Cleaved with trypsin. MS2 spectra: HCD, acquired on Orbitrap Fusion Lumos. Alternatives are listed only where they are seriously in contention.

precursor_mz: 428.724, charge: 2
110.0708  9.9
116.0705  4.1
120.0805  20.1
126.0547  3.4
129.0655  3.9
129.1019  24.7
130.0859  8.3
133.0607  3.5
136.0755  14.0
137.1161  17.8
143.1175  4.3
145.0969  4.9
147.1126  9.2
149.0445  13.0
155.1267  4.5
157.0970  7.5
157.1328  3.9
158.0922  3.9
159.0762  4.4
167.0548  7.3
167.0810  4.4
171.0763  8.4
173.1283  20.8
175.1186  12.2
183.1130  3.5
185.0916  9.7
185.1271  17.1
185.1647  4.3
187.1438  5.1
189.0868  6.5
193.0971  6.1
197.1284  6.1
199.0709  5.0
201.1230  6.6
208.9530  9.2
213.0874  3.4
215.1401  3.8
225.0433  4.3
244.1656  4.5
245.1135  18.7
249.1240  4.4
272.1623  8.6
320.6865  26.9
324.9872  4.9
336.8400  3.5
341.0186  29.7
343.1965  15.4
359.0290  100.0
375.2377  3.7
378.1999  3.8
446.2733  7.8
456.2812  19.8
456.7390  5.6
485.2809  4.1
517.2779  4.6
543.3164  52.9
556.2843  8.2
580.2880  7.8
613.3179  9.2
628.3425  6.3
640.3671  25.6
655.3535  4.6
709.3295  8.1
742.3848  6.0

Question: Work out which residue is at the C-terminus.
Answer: R = arginine.

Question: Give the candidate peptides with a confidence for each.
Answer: ESPSLASR(+10)
Assignment confidence: 0.99

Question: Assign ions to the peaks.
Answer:
y5	543.3164
y6++	320.6865
y6	640.3671
y4	456.2812
y1	185.1271
y3	343.1965
y2	272.1623
a2	189.0868
b2-H2O	199.0709

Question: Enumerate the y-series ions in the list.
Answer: y1, y2, y3, y4, y5 and y6.

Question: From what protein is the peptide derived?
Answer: Ataxin-2-like protein (ATXN2L, Q8WWM7), residues 338 to 345.